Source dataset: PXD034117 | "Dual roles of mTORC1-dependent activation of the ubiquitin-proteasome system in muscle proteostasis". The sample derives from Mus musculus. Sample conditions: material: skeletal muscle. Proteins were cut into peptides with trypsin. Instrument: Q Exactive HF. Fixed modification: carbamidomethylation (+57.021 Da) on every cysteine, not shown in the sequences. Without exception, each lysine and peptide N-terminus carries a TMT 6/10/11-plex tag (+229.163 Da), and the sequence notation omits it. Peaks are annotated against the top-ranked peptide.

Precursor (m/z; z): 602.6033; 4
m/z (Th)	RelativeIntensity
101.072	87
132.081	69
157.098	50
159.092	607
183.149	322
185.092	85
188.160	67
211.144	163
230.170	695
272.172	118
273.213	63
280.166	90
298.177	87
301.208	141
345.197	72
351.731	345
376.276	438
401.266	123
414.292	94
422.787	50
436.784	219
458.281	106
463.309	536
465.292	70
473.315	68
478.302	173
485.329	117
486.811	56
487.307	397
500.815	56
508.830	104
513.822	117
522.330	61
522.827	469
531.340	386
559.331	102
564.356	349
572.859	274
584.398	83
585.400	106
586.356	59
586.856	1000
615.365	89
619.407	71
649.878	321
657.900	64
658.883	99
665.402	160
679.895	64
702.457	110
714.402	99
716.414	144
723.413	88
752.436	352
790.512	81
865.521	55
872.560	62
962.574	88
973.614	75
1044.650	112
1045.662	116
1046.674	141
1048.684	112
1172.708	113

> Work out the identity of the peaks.
ion	m/z
immonium Q	101.072
SP-CO internal	157.098
immonium W	159.092
PL-CO internal	183.149
SP internal	185.092
PL internal	211.144
cleaved tag	230.170
SPL-H2O internal	280.166
SPL internal	298.177
b2++	351.731
y1	376.276
b3++	401.266
b4++	436.784
y2	463.309
b5-H2O++	478.302
b5++	487.307
b6-H2O++	513.822
b6++	522.827
y3	564.356
b7++	586.856
y4	665.402
b8++	679.895
b2	702.457
b9-H2O++	714.402
b9++	723.413
y5	752.436
y6	865.521
b4	872.560
y7	962.574
b5	973.614
b6	1044.650
b6 isotope	1045.662
b6 2nd isotope	1046.674
b7	1172.708

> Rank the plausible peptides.
KDVATAQWSPLSTTSK
Confidence: 99%
Lower-ranked matches: -

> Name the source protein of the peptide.
Titin (Ttn, A2ASS6), residues 19138 to 19153.